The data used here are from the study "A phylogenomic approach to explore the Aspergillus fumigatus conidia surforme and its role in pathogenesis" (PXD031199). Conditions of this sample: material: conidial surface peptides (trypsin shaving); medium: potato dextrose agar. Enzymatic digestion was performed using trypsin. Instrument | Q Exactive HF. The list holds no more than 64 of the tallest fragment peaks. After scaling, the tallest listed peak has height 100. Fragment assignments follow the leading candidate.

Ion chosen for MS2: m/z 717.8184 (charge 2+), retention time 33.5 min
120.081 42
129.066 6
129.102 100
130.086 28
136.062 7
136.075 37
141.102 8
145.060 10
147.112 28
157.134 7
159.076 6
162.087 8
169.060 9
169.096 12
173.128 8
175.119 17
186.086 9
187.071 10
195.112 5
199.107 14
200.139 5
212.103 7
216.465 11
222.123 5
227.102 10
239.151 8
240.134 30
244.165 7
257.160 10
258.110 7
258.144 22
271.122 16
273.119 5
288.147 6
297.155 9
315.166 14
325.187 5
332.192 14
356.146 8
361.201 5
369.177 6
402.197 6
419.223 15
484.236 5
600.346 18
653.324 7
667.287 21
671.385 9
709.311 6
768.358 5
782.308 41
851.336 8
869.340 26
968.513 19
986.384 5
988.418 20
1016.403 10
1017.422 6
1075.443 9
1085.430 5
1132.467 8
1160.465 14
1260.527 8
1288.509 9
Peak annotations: 147.112 is y1 +K, 332.192 is y3 +GQ, 419.223 is y4 +S, 653.324 is y6 +SF, 768.358 is y7 +D, 288.147 is b2 +MR, 667.287 is b5 +TYD, 782.308 is b6 +D, 869.340 is b7 +S, 1016.403 is b8 +F, 1160.465 is b10 +SG, 1288.509 is b11 +Q, 129.102 is y1-H2O, 130.086 is y1-NH3, 257.160 is y2-H2O, 258.144 is y2-NH3, 315.166 is y3-NH3, 402.197 is y4-NH3, 271.122 is b2-NH3, 851.336 is b7-H2O, 1085.430 is b9-H2O, 361.201 is a3, 988.418 is a8, 1132.467 is a10, 1260.527 is a11, 709.311 is precursor-NH3^2, 145.060 is internal-SG, 186.086 is internal-GQ, 273.119 is internal-SGQ, 120.081 is imm(F), 136.075 is imm(Y)
Putative IDs:
- MRTYDDSFSGQK 99%
PTMs: none
Formula: C60H91N17O22S
Precursor mass error: -1.6 ppm
Intensity explained: 64%
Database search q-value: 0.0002
Order not fixed by the main ion series: M1-R2, T3-D5